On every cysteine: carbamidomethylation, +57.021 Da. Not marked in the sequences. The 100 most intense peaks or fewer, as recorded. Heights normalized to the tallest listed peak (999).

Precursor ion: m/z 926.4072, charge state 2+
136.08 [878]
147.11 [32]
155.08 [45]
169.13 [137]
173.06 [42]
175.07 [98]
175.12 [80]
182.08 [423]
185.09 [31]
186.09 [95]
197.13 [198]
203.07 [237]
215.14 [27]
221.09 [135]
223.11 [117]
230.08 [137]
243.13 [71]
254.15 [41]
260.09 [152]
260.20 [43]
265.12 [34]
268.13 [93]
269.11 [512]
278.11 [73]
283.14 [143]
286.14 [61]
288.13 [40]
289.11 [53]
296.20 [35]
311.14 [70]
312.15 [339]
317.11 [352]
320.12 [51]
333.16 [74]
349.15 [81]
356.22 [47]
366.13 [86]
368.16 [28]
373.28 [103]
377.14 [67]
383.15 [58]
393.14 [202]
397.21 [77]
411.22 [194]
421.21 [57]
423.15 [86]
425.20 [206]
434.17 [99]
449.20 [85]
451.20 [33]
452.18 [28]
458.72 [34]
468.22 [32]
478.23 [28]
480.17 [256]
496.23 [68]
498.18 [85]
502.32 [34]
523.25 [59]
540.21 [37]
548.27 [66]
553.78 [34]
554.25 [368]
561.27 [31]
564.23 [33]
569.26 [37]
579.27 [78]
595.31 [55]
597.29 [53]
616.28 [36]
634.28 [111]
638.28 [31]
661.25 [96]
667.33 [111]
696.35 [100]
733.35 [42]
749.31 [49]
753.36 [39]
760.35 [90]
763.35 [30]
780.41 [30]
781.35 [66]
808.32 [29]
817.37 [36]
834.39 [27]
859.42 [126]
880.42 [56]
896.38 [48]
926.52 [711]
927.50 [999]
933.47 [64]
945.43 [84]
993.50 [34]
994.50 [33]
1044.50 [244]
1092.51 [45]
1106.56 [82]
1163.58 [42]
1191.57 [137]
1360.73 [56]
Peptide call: VPVDPSTYGQFYGGDSY
Match confidence: 99%
Alternative assignments: none in contention
Modifications: none
Elemental formula: C85H114N18O29
Precursor mass error: -0.0 ppm
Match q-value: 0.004
Order not shown by the fragments: V1-P2, P5-S6, G9-Q10, G13-D15
Peaks accounted for: 136.08 -> Y immonium, 169.13 -> a2, 182.08 -> y1, 197.13 -> b2, 230.08 -> int(GGD), 260.09 -> int(GDS), 268.13 -> int(PST-H2O), 269.11 -> y2, 278.11 -> int(YGG), 286.14 -> int(PST), 296.20 -> b3, 312.15 -> int(PVD), 317.11 -> int(GGDS), 333.16 -> int(GQF), 349.15 -> int(YGQ), 366.13 -> y3-H2O, 368.16 -> int(FYG), 393.14 -> int(YGGD), 411.22 -> b4, 423.15 -> y4-H2O, 449.20 -> int(PSTY), 480.17 -> y5-H2O, 498.18 -> y5, 595.31 -> b6, 597.29 -> int(PVDPST), 634.28 -> int(PSTYGQ), 661.25 -> y6, 696.35 -> b7, 808.32 -> y7, 859.42 -> b8, 1044.50 -> b10, 1163.58 -> a11, 1191.57 -> b11

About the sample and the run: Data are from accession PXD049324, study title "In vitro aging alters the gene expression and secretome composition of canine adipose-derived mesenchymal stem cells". Species sampled: Canis lupus familiaris. Sample details: strain: adipose-derived mesenchymal stem cells; material: secretome (conditioned culture medium); health: healthy donor; medium: serum-free DMEM low glucose, 48 h; extract: TCA/deoxycholate protein precipitation, trypsin digest. Enzymatic digestion was performed using trypsin. Measurements were performed with Q Exactive Plus as the instrument.